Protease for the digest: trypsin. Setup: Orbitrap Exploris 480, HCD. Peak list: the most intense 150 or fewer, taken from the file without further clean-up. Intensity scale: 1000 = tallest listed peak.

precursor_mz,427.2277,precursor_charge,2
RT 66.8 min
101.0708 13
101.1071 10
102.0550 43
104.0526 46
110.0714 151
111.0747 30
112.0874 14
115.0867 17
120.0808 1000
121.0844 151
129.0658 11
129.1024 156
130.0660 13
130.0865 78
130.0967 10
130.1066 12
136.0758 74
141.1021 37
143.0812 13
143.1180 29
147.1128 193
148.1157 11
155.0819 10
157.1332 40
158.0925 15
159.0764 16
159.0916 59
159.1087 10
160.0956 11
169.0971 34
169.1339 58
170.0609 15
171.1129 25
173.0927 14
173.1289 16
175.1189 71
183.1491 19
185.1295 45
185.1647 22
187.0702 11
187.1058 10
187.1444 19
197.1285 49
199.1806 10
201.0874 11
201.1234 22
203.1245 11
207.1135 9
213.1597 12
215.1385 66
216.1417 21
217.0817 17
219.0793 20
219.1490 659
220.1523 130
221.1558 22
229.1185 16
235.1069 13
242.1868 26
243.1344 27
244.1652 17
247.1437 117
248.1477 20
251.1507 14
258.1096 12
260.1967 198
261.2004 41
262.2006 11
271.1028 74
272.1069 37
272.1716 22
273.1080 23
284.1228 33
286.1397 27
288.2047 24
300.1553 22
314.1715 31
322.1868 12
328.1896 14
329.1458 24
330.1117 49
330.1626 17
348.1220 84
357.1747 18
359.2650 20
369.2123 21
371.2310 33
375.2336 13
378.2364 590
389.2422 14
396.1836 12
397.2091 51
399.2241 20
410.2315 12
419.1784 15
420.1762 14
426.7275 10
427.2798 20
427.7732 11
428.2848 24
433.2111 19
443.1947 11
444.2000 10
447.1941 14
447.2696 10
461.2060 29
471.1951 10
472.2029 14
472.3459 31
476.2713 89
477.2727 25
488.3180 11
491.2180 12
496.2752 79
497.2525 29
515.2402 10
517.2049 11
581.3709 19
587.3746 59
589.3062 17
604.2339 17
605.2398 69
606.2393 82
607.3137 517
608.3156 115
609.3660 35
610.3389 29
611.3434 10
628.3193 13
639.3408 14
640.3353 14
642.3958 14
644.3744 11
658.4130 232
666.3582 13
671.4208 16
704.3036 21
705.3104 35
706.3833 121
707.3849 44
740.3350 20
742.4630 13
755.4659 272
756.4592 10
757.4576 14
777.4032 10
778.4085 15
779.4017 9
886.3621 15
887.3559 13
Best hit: FVMSELK - very strong, 99%
Precursor error: -0.8 ppm | Explained intensity: 53% | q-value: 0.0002 | Observed mass: 852.441 Da
Ions assigned: [(101.11, "immonium K"), (102.06, "immonium E"), (104.05, "immonium M"), (120.08, "immonium F"), (121.08, "immonium F iso1"), (129.10, "y1-H2O"), (130.09, "y1-NH3"), (147.11, "y1"), (148.12, "y1 iso1"), (215.14, "internal-EL-CO"), (216.14, "internal-EL-CO iso1"), (217.08, "internal-SE"), (219.08, "internal-MS"), (219.15, "a2"), (220.15, "a2 iso1"), (221.16, "a2 iso2"), (242.19, "y2-H2O"), (243.13, "internal-EL"), (247.14, "b2"), (248.15, "b2 iso1"), (260.20, "y2"), (261.20, "y2 iso1"), (330.11, "internal-MSE-H2O"), (348.12, "internal-MSE"), (371.23, "y3-H2O"), (389.24, "y3"), (447.19, "internal-VMSE"), (461.21, "internal-MSEL"), (476.27, "y4"), (477.27, "y4 iso1"), (589.31, "y5-H2O"), (607.31, "y5"), (608.32, "y5 iso1"), (706.38, "y6"), (707.38, "y6 iso1")]